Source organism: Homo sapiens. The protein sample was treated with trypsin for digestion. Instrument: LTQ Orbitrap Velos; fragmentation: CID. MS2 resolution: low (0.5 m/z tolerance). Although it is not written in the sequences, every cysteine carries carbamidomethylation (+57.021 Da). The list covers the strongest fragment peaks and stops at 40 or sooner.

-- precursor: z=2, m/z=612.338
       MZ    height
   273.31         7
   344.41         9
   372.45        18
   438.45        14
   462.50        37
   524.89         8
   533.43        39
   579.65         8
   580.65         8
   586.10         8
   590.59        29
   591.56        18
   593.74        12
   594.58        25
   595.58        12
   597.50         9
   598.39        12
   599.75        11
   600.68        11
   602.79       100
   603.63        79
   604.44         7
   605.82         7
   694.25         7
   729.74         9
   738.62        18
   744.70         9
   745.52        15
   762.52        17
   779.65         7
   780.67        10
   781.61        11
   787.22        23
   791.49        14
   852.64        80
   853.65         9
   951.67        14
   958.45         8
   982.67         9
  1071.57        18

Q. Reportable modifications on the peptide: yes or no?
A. Yes, modified as follows: a heavy SILAC label on K11.

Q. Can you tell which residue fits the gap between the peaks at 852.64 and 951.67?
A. A gap of 99.03 fits valine (V), residue mass 99.07.

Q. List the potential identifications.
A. SANVNEFPVLK(+6.02)
Confidence: 99%
Other contenders: none

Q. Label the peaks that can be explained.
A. 852.64 y7; 533.43 y9(2+); 462.50 y4; 738.62 y6; 1071.57 b10; 372.45 b4; 762.52 b7; 745.52 b7-NH3; 951.67 y8; 598.39 b6-NH3; 344.41 a4; 853.65 y7 iso1; 597.50 b6-H2O; 958.45 b9; 273.31 b3

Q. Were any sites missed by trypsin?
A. No.